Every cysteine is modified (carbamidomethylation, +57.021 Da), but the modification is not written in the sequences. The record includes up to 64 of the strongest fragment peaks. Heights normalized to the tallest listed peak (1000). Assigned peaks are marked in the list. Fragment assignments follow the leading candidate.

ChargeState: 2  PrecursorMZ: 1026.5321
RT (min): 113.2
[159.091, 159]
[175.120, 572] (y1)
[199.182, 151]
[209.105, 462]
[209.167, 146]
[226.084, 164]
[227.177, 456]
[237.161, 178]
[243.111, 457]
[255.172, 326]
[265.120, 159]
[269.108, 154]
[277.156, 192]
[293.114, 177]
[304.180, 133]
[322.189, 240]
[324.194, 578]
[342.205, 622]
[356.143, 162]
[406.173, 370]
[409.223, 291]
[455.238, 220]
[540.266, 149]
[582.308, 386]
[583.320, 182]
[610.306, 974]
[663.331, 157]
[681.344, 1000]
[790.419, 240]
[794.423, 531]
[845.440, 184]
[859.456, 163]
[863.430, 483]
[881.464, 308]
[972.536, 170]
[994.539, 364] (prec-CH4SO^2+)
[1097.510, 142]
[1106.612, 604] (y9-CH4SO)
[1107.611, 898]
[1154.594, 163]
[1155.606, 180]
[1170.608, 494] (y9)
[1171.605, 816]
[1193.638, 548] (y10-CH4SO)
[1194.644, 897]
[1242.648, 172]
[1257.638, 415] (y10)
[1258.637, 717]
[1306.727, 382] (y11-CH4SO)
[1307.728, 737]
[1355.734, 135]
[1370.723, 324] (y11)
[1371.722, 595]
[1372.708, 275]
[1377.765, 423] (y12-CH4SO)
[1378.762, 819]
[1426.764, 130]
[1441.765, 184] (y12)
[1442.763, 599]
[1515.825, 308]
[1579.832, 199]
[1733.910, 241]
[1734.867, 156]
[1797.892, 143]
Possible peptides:
- [Carbamyl]-IVSMHALSPIVYM[Oxidation]NYVR [less likely]
Neutral mass: 2051.050 Da

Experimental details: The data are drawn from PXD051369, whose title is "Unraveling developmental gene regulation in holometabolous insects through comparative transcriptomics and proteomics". Material from Bombyx mori was analysed. Recorded for this sample: material: whole animal; time: egg, freshly laid (white); stage: egg. Proteolytic enzyme: trypsin. MS instrument: Orbitrap Exploris 480 | fragmentation: HCD.